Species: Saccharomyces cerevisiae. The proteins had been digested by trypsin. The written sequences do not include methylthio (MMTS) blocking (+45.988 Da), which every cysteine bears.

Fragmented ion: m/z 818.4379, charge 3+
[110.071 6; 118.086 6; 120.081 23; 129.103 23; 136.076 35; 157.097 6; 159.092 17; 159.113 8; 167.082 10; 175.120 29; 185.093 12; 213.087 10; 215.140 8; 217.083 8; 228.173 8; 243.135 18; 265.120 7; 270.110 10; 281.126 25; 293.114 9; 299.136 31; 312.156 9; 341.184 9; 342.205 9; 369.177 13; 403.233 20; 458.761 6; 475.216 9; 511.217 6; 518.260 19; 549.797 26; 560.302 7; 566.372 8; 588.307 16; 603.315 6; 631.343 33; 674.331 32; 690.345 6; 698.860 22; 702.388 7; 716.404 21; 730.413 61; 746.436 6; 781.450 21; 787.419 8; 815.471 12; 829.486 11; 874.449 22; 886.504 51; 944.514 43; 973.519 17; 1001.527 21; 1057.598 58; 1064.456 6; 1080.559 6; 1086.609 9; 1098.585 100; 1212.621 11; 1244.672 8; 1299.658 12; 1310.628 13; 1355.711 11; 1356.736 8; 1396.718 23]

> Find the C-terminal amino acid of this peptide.
The residue is arginine (R).

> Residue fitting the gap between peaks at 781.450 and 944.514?
The gap equals 163.064 and corresponds to tyrosine (Y), which has a residue mass of 163.063.

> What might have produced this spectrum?
IEVKPDVYLPSNPDGVVIDIDR
ID confidence: near certain

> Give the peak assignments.
129.10  internal GV-CO
136.08  Imm-Y
157.10  internal GV
167.08  internal PS-H2O
175.12  y1
185.09  internal PS
213.09  internal PD
215.14  a2
228.17  internal VK
243.14  b2
270.11  internal PDG
281.13  internal PSN-H2O
299.14  internal PSN
312.16  internal PDV
341.18  internal KPD
342.21  b3
369.18  internal PDGV
403.23  y3
511.22  internal PSNPD
518.26  y4
549.80  y10++
588.31  internal PDVYL
631.34  y5
690.35  y13-NH3++
698.86  y13++
730.41  y6
781.45  b7
829.49  y7
886.50  y8
944.51  b8
1001.53  y9
1057.60  b9
1098.59  y10
1212.62  y11
1299.66  y12
1396.72  y13

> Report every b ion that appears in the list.
b2, b3, b7, b8 and b9.

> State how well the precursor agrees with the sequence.
The calculated value is m/z 818.4356, and the resulting error is +2.8 ppm.

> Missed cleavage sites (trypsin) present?
No missed cleavages.